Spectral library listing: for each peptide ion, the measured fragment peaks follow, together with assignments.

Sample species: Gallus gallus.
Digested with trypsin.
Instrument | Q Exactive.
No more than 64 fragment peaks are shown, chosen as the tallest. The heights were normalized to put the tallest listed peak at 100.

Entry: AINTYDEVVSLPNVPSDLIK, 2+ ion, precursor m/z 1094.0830
102.055 2 imm(E)
110.072 7
120.081 3
129.102 9 y1-H2O
130.082 3
136.076 10 imm(Y)
147.113 7 y1
157.133 8 a2
159.091 2
167.082 2
169.097 2
175.119 9
183.148 6
185.122 9
188.104 2 int(NT-CO)
198.089 6 int(NT-H2O)
201.121 3
212.103 9 int(PN)
216.097 10 int(NT)
229.114 3
245.095 5
260.197 4 y2
266.148 2
269.078 3
297.073 4
299.165 8
311.173 10 int(PNV)
325.187 3 int(LPN)
329.180 3 int(INT)
333.156 3
338.181 3
344.146 5 int(DEV)
355.201 3
368.109 4
373.281 3 y3
382.209 9 b4-H2O
385.209 4
400.219 6 b4
413.193 14
450.198 2
467.126 3
488.282 4
494.189 6 int(NTYD)
511.286 3
526.291 8
545.270 7 b5-H2O
610.281 5 int(PNVPSD)
621.298 17
672.393 72 y6
678.307 4 b6
789.343 10 b7-H2O
836.448 8
889.393 10 b8-NH3
906.419 7 b8
966.487 6
982.556 100 y9
988.459 5 b9-NH3
1036.023 12
1182.674 46 y11
1281.747 31 y12
1380.799 8 y13
1399.678 9 b13-NH3
1421.694 5
1624.856 12
Match probability: 0.99

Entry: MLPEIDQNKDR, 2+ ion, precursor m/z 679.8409
101.071 10 imm(Q)
102.054 5 imm(E)
104.053 6 imm(M)
110.072 18
129.097 23
130.084 10
147.113 17
157.115 8
159.090 5
169.118 8
172.115 10
175.118 20 y1
185.118 5
197.128 5
199.107 15
212.103 5
215.139 7
217.136 41 a2
227.104 27
245.138 7
265.067 30
267.115 10
289.159 9
304.161 4
327.130 5
329.177 7
345.141 4
366.134 4
371.154 4
398.166 6
416.178 9
444.730 7 y7++
455.213 5 int(PEID)
500.248 4 y8-H2O++
509.252 6 y8++
539.765 5
549.266 6 y9-NH3++
557.778 100 y9++
595.857 4
614.323 5 y10++
644.357 6
648.314 6
653.369 46
660.342 15 y5
671.844 4
687.877 13
696.884 37
766.931 13
775.370 21 y6
780.929 24
789.425 5
830.968 6
844.956 14
881.471 9
888.454 26 y7
895.486 8
900.467 4
909.478 15
940.444 5
945.001 4
1017.496 12 y8
1029.522 9
1114.550 46 y9
1158.569 4
Match probability: 0.99